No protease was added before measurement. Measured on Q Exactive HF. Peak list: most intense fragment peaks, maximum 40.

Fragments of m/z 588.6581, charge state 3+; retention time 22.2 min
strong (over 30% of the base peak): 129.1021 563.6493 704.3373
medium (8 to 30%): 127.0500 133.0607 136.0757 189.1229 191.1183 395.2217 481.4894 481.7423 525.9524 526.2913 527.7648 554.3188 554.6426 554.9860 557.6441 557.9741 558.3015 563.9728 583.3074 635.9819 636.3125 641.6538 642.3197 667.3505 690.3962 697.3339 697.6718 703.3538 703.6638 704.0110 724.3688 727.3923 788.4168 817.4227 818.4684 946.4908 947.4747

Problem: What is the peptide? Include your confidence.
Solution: AFSRQNIEKKMNKLG, 99%

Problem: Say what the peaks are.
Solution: 189.1229 [y2] | 191.1183 [a2] | 667.3505 [b11^2] | 690.3962 [y6] | 704.3373 [b6] | 724.3688 [b12^2] | 788.4168 [b13^2] | 817.4227 [b7] | 818.4684 [y7]